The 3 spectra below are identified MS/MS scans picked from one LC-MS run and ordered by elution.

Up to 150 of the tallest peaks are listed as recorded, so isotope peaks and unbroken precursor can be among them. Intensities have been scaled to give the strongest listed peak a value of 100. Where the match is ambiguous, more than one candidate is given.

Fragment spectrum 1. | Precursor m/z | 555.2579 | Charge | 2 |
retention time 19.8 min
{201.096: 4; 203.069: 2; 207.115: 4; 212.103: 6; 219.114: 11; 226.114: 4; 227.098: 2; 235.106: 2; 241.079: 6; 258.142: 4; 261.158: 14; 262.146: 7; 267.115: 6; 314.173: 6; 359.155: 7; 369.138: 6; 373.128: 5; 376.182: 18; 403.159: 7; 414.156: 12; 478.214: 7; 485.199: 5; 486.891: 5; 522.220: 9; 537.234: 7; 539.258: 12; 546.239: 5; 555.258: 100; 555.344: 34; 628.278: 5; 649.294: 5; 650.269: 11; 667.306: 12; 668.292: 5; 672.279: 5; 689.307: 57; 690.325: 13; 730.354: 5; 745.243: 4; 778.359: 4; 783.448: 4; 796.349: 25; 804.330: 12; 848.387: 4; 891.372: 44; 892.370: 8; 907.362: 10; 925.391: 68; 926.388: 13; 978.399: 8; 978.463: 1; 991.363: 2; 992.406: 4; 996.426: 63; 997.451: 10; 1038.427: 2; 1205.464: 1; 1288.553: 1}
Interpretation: IAEEQYNDK - almost certain
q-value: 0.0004
Observed mass: 1108.501 Da
Marked peaks:
  314.173 b3+
  359.155 y3-NH3+
  376.182 y3+
  522.220 y4-NH3+
  539.258 y4+
  555.258 prec++
  649.294 y5-H2O+
  650.269 y5-NH3+
  667.306 y5+
  796.349 y6+
  848.387 b7+
  907.362 y7-H2O+
  925.391 y7+
  926.388 y7+ iso1
  978.399 y8-H2O+
  996.426 y8+

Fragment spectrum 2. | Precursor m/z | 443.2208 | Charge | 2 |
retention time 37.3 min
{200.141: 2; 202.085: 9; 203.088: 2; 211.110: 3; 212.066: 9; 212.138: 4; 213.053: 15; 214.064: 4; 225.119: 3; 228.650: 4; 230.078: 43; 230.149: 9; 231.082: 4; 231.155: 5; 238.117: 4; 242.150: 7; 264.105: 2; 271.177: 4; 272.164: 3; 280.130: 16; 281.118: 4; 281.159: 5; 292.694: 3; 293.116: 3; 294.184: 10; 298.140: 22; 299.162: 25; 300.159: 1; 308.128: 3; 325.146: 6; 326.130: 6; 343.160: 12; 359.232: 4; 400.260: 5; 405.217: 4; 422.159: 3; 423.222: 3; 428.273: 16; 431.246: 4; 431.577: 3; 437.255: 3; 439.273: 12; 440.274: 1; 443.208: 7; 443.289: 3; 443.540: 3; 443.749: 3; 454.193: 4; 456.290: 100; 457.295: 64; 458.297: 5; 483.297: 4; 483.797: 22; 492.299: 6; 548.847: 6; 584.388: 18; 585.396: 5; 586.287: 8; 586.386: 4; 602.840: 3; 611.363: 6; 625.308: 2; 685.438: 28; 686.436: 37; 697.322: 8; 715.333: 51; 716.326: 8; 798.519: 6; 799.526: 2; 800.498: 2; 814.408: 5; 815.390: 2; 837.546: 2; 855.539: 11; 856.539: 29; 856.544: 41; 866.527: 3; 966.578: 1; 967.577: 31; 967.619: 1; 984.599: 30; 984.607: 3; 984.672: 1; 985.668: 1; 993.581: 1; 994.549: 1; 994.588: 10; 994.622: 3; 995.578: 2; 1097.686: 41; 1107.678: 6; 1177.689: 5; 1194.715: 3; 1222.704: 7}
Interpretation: AVEYEFK - highly likely
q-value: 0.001
Observed mass: 884.427 Da
Marked peaks:
  272.164 a3+
  294.184 y2+
  300.159 b3+
  405.217 y3-H2O+
  423.222 y3+
  586.287 y4+
  697.322 y5-H2O+
  715.333 y5+
  814.408 y6+

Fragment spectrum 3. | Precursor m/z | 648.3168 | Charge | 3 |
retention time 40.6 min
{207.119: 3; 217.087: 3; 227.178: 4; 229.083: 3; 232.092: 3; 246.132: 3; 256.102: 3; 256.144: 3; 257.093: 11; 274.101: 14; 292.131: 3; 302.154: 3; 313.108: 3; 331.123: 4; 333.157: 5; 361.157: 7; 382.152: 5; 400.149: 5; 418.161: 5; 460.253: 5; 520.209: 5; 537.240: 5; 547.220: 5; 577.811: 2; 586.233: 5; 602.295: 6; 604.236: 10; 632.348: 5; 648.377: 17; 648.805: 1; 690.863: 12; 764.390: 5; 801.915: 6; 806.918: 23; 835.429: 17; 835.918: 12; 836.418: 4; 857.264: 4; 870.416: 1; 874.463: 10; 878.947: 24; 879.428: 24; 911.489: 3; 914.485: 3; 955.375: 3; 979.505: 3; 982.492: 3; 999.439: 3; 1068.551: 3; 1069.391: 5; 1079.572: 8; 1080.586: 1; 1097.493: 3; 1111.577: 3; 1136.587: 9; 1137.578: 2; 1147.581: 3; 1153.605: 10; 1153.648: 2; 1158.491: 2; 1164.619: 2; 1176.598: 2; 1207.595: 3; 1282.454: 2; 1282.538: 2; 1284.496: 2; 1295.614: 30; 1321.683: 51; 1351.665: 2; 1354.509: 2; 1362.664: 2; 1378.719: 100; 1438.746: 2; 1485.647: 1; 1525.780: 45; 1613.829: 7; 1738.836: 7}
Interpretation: GESGSFGPAGPAGLRGPSGER - highly likely
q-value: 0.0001
Observed mass: 1941.929 Da
Marked peaks:
  232.092 internal SGS
  274.101 b3+
  292.131 internal GSF
  313.108 b4-H2O+
  331.123 b4+
  400.149 b5-H2O+
  418.161 b5+
  547.220 b6-H2O+
  602.295 y6+
  604.236 b7-H2O+
  806.918 y17++
  835.429 y18++
  870.416 y19-NH3++
  878.947 y19++
  982.492 y10-NH3+
  1079.572 y11-NH3+
  1136.587 y12-NH3+
  1153.605 y12+
  1207.595 y13-NH3+
  1321.683 y14+
  1378.719 y15+
  1525.780 y16+
  1738.836 y19-H2O+

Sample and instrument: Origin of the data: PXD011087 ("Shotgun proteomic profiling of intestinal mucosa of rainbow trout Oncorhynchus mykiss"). Organism of origin: Oncorhynchus mykiss. Rainbow trout were bath-exposed to Yersinia ruckeri biotype 1 (CSF007-82) or biotype 2 (A7959-11), or mock-exposed to sterile broth, and the posterior intestinal mucosa was sampled to profile proteome changes. Pools of three fish form three biological replicates per group; these runs are the information-dependent acquisition runs at 3 days post exposure. Protease: trypsin. Analysis was carried out on TripleTOF 5600.